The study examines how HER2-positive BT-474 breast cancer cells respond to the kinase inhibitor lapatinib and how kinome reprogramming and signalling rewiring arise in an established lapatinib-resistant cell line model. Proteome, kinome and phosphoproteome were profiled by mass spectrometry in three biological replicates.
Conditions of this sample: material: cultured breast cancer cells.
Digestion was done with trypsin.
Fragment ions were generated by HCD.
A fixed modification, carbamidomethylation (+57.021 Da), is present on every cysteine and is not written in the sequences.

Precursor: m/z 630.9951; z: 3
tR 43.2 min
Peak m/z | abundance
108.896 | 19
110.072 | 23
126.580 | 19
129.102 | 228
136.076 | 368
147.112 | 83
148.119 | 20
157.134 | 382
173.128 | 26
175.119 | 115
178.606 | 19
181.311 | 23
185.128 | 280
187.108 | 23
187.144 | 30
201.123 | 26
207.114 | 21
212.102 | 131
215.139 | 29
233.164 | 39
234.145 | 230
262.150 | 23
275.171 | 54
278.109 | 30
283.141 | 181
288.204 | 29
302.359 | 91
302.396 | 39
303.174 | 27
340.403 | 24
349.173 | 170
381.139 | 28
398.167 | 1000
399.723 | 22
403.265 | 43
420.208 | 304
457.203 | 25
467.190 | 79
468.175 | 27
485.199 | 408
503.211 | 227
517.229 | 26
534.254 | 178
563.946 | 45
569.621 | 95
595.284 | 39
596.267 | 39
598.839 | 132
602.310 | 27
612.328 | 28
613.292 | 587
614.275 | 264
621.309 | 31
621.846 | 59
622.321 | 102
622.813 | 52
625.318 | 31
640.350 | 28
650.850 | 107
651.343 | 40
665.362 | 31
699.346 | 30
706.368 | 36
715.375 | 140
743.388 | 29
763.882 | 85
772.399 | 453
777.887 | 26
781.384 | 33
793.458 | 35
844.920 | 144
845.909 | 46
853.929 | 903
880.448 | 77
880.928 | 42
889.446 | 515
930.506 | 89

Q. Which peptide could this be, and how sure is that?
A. LAYNEEQIHKFDKQK
Confidence: almost certain

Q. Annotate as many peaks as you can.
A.
853.929,y(13)²⁺
889.446,y(14)²⁺
772.399,y(12)²⁺
157.134,a(2)
136.076,imm(Y)
185.128,b(2)
129.102,y(1)-H2O
844.920,y(13)-H2O²⁺
715.375,y(11)²⁺
650.850,y(10)²⁺
569.621,y(13)³⁺
763.882,y(12)-NH3²⁺
147.112,y(1)
880.448,y(14)-H2O²⁺
275.171,y(2)
403.265,y(3)
880.928,y(14)-NH3²⁺
706.368,y(11)-H2O²⁺
793.458,y(6)
665.362,y(5)
625.318,precursor-NH3³⁺
110.072,imm(H)